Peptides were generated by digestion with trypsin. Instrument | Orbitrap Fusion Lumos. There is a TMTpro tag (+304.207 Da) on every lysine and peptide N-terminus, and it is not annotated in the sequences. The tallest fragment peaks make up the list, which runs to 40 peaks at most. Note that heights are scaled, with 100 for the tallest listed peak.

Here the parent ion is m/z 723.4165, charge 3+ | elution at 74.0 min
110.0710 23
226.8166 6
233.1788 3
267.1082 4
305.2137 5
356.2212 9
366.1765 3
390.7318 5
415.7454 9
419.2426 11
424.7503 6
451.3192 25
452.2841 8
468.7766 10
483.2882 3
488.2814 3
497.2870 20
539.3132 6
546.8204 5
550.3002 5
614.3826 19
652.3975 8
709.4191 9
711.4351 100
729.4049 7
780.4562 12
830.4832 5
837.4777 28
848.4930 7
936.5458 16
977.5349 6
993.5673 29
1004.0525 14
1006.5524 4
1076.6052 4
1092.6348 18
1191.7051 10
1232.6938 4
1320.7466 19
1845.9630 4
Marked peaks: y1 (451.3192), y2 (614.3826), y3 (711.4351), y3²⁺ (356.2212), y4 (848.4930), y4²⁺ (424.7503), y5 (977.5349), y6 (1076.6052), y8 (1232.6938), b1 (452.2841), b2 (539.3132), b3 (652.3975), b4 (709.4191), b5 (780.4562), b6 (837.4777), b7 (936.5458), b8 (993.5673), b9 (1092.6348), b10 (1191.7051), b11 (1320.7466), b12²⁺ (729.4049), y4-H2O (830.4832), int(EH) (267.1082), int(VEH) (366.1765), Imm-H (110.0710), whole tag (305.2137)
Peptide candidates:
#1 FSLGAGVGVVEHPYK (99%)
Modifications: only the fixed ones; Elemental formula: C89[13C]14H160N20[15N]4O26; Monoisotopic mass: 2167.2287 Da; Explained intensity: 79%; Bond coverage: 14 of 14; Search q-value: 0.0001; Observed mass: 2167.228 Da